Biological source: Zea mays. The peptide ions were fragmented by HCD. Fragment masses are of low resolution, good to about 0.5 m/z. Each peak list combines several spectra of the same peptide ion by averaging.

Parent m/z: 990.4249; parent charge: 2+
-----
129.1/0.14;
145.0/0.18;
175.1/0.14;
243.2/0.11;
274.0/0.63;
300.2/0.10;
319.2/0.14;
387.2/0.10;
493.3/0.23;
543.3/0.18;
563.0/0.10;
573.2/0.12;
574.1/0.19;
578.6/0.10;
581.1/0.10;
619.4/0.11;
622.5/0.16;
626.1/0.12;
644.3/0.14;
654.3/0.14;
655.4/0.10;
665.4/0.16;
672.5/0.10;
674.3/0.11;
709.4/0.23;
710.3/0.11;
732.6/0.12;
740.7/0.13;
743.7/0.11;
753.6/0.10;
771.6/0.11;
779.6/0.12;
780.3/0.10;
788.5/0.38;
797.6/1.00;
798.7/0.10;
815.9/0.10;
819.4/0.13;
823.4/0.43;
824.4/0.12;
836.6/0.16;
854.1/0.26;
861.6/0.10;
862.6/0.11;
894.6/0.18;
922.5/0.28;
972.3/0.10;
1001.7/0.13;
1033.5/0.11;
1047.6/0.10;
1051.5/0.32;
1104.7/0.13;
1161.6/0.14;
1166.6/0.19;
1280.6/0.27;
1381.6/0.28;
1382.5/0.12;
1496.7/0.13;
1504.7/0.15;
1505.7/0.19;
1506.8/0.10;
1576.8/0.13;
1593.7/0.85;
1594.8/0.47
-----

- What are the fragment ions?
  b2 145.0
y1 175.1
b3 274.0
y3 319.2
b4 387.2
y5 493.3
y6 622.5
a7 672.5
y7 709.4
y7 M+1 710.3
y15-H2O++ 788.5
y15++ 797.6
y8 823.4
y8 M+1 824.4
y16++ 854.1
y9 922.5
y10-H2O 1033.5
y10 1051.5
y11 1166.6
y12 1280.6
y13 1381.6
y13 M+1 1382.5
y14 1496.7
y15 1593.7
y15 M+1 1594.8

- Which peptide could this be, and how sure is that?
  SGELPDTNDEVNSESSSGR
Match probability: 99%
Other contenders: none close

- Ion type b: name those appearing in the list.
  b2, b3 and b4.

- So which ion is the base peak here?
  Peak at m/z 797.6, assigned y15++: the last 15 residues (PDTNDEVNSESSSGR), charge 2+.